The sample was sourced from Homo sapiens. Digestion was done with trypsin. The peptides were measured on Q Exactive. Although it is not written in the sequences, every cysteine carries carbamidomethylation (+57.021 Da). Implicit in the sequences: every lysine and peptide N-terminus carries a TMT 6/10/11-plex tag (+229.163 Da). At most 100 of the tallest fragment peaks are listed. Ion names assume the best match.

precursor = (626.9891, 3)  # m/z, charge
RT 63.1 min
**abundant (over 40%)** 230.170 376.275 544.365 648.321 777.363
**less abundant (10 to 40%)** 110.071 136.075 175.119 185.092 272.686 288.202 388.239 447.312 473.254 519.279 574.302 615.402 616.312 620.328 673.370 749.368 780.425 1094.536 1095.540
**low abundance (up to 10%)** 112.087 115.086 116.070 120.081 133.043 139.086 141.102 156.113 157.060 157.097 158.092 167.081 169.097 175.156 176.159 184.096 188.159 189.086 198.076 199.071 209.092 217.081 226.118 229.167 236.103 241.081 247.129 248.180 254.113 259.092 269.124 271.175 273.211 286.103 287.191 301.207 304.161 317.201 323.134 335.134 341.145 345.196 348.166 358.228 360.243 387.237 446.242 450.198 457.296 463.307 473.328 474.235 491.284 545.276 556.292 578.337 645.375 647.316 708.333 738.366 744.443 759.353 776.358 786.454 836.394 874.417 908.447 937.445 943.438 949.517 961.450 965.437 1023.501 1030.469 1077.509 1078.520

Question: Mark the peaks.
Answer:
| m/z | ion |
|---|---|
| 376.275 | y1 +K |
| 447.312 | y2 +A |
| 544.365 | y3 +P |
| 272.686 | y3++ |
| 615.402 | y4 +A |
| 744.443 | y5 +E |
| 317.201 | b1 +S |
| 388.239 | b2 +A |
| 519.279 | b3 +M |
| 648.321 | b4 +E |
| 777.363 | b5 +E |
| 874.417 | b6 +P |
| 961.450 | b7 +S |
| 759.353 | b5-H2O |
| 943.438 | b7-H2O |
| 1030.469 | b8-H2O |
| 360.243 | a2 |
| 491.284 | a3 |
| 620.328 | a4 |
| 749.368 | a5 |
| 141.102 | int AP-CO |
| 157.097 | int PS-CO |
| 167.081 | int PS-H2O |
| 169.097 | int AP |
| 185.092 | int PS |
| 189.086 | int SE-CO |
| 199.071 | int SE-H2O |
| 217.081 | int SE |
| 241.081 | int EE-H2O |
| 259.092 | int EE |
| 230.170 | tag ion |

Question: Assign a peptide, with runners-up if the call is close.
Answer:
- SAMEEPSSSEAPAK: 0.99